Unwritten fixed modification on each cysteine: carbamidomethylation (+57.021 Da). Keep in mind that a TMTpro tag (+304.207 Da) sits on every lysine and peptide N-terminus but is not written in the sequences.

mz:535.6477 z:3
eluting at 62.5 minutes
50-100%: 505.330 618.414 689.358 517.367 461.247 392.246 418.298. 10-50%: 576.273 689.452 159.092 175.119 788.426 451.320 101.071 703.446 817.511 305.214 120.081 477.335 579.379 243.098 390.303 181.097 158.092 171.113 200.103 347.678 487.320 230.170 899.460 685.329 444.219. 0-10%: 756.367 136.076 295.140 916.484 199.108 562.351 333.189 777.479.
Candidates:
1) SILAQVLDQSAR (confidence 0.99)
Elemental formula: C63[13C]7H122N18[15N]2O22
Calculated monoisotopic mass: 1603.9218 Da
Error: -0.3 ppm
Share of listed intensity explained: 64%
Backbone bonds with an ion: 10 of 11
Organism: Homo sapiens
Measured neutral mass: 1603.921 Da
Peptide ends: one end was not made by the enzyme
Order not fixed by the main ion series: S10-A11
Fragment matches: 101.071 [imm(Q)]; 158.092 [y1-17]; 175.119 [y1]; 200.103 [internal-AQ]; 305.214 [cleaved tag]; 333.189 [y3]; 392.246 [b1]; 444.219 [y4-17]; 461.247 [y4]; 477.335 [a2]; 487.320 [b2-18]; 505.330 [b2]; 576.273 [y5]; 618.414 [b3]; 689.358 [y6]; 689.452 [b4]; 788.426 [y7]; 817.511 [b5]; 899.460 [y8-17]; 916.484 [y8]

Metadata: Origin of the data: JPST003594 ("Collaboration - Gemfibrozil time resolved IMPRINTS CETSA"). The sample was taken from Homo sapiens. Experimental condition: strain: PC3; fraction: 18. Proteolytic enzyme: trypsin. Note that the data were acquired on Q Exactive with HCD fragmentation.